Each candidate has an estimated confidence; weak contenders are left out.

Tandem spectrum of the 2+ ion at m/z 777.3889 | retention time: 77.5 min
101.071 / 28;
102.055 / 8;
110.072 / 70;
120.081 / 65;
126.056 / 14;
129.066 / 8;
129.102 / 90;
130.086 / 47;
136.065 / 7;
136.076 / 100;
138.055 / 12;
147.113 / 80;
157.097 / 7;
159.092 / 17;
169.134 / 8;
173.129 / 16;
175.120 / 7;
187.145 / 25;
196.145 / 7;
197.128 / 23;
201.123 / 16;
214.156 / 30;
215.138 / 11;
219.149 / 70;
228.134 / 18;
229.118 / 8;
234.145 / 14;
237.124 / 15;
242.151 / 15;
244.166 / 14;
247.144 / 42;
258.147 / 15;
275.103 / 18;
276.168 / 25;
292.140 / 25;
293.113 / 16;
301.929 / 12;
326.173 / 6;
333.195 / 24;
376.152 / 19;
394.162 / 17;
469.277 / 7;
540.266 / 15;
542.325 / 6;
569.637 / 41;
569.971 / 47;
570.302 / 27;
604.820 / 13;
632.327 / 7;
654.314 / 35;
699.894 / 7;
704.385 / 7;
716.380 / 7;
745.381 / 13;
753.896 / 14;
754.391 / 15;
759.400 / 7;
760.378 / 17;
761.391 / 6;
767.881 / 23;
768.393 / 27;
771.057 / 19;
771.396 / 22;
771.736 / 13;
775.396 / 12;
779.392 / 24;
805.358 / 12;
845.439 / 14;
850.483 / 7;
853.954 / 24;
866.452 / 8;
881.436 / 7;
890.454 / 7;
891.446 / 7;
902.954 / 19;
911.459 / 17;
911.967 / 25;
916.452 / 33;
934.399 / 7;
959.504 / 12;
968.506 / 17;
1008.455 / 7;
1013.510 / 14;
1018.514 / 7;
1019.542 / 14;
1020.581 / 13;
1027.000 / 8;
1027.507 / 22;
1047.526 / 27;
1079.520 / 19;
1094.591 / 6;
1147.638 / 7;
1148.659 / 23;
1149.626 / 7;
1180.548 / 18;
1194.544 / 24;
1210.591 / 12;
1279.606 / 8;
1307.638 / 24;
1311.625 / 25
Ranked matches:
* FVLDYHFEEVQK, secure, 99%
Modified residues: none
Chemical formula: C74H104N16O21
Theoretical neutral mass: 1552.7562 Da
Cleavages seen: 9 of 11
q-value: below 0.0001
Protein match: Copine-2 (Cpne2, P59108)
Location: 79-90
Precursor neutral mass: 1552.763 Da
Residues the ladder does not order: F1-V2
Explained peaks: 101.071 [Q immonium], 102.055 [E immonium], 110.072 [H immonium], 120.081 [F immonium], 129.102 [y_1-H2O], 130.086 [y_1-NH3], 136.076 [Y immonium], 147.113 [y_1], 219.149 [a_2], 247.144 [b_2], 258.147 [y_2-NH3], 540.266 [y_8^2], 632.327 [y_5], 654.314 [y_10^2], 761.391 [y_6-H2O], 768.393 [parent-H2O^2], 779.392 [y_6], 916.452 [y_7], 1079.520 [y_8], 1180.548 [b_9], 1194.544 [y_9], 1279.606 [b_10], 1307.638 [y_10]

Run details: The sample is from Mus musculus. Sample details: strain: C57BL/10J; extract: SDS lysate, MED FASP LysC and trypsin digest. Digestion of the proteins employed trypsin. Instrument: Q Exactive HF (fragmentation by HCD).